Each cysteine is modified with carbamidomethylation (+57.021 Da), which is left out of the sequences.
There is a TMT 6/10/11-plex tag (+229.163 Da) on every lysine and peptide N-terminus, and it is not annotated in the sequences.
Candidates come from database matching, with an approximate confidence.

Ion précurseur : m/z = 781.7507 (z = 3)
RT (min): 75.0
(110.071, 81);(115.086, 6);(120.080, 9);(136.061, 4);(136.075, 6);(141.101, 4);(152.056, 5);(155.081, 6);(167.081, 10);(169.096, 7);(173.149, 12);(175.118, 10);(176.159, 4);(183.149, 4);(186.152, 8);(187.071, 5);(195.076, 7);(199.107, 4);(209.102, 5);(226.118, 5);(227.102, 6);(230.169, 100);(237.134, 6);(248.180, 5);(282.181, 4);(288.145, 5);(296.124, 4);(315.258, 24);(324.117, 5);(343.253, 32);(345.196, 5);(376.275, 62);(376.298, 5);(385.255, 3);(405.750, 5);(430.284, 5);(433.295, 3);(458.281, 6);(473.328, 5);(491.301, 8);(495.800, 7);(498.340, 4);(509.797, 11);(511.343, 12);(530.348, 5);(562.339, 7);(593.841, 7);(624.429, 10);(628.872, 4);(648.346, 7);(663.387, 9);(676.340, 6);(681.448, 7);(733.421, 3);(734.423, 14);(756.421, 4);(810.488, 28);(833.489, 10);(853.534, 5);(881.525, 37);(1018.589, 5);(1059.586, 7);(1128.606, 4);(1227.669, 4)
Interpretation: LPALGEAHVS[Phospho]PEVATADK (very strong, 99%)
Modified residues: phosphorylation on S10
Elemental formula: C95[13C]8H170N23[15N]2O34P
Explained intensity: 74%
Cleavages seen: 14 of 17
Protein match: PHD and RING finger domain-containing protein 1 (PHRF1, Q9P1Y6)
Species: Homo sapiens
Observed mass: 2342.230 Da
Order not shown by the fragments: P2-A3, V9-S10, P11-E12
Peak identities:
(110.071, 81) [imm. H];(115.086, 6) [?];(120.080, 9) [?];(136.061, 4) [?];(136.075, 6) [?];(141.101, 4) [PA-CO internal];(152.056, 5) [?];(155.081, 6) [?];(167.081, 10) [?];(169.096, 7) [PA internal];(173.149, 12) [?];(175.118, 10) [?];(176.159, 4) [?];(183.149, 4) [?];(186.152, 8) [?];(187.071, 5) [GE internal];(195.076, 7) [?];(199.107, 4) [PE-CO internal];(209.102, 5) [AH internal];(226.118, 5) [?];(227.102, 6) [PE internal];(230.169, 100) [whole tag];(237.134, 6) [HV internal];(248.180, 5) [?];(282.181, 4) [PAL internal];(288.145, 5) [?];(296.124, 4) [?];(315.258, 24) [a1];(324.117, 5) [?];(343.253, 32) [b1];(345.196, 5) [?];(376.275, 62) [y1];(376.298, 5) [?];(385.255, 3) [?];(405.750, 5) [?];(430.284, 5) [?];(433.295, 3) [?];(458.281, 6) [?];(473.328, 5) [?];(491.301, 8) [y2];(495.800, 7) [?];(498.340, 4) [?];(509.797, 11) [b8^2];(511.343, 12) [b3];(530.348, 5) [?];(562.339, 7) [y3];(593.841, 7) [b10-H3PO4^2];(624.429, 10) [b4];(628.872, 4) [?];(648.346, 7) [?];(663.387, 9) [y4];(676.340, 6) [?];(681.448, 7) [b5];(733.421, 3) [?];(734.423, 14) [y5];(756.421, 4) [b13-H3PO4^2];(810.488, 28) [b6];(833.489, 10) [y6];(853.534, 5) [a7];(881.525, 37) [b7];(1018.589, 5) [b8];(1059.586, 7) [y8];(1128.606, 4) [y9-H3PO4];(1227.669, 4) [y10-H3PO4]

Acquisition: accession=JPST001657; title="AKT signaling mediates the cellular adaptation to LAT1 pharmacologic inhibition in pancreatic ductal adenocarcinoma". Species of origin: Homo sapiens. Proteolytic enzyme: trypsin. The experiment used Q Exactive as its mass spectrometer.